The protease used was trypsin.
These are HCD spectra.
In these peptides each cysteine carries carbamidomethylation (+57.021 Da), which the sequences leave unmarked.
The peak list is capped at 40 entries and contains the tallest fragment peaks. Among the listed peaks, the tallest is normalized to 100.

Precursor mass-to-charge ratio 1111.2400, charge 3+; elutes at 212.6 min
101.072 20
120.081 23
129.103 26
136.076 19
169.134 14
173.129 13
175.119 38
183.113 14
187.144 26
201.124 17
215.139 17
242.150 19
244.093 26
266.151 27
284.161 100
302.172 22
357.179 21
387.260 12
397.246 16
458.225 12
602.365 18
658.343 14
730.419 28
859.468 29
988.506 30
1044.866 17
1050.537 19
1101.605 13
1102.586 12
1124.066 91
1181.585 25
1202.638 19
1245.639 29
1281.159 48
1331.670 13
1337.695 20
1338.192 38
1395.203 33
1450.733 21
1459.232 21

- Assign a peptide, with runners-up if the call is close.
  LSTLQDIAKDFPRGEESLETLEEQSAGVIR
Match probability: 0.99

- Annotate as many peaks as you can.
  imm(Q)	101.072
imm(F)	120.081
a2	173.129
y1	175.119
b2-18	183.113
int TL-28	187.144
b2	201.124
int TL	215.139
int LQ	242.150
int QD	244.093
b3-18	284.161
b3	302.172
int LQD	357.179
b4-18	397.246
int TLQD	458.225
y6	602.365
b6	658.343
y7	730.419
y8	859.468
y9	988.506
y19^2	1050.537
y10	1101.605
y20^2	1124.066
y21^2	1181.585
y11	1202.638
y22^2	1245.639
y23^2	1281.159
y12	1331.670
y24^2	1337.695
y24^2+i	1338.192
y25^2	1395.203
y26-17^2	1450.733
y26^2	1459.232

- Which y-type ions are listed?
  y1, y6, y7, y8, y9, y10, y11, y12, y19, y20, y21, y22, y23, y24, y25 and y26.

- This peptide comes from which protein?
  Nesprin-3 (SYNE3, Q6ZMZ3), residues 259 to 288.

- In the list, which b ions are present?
  b2, b3 and b6.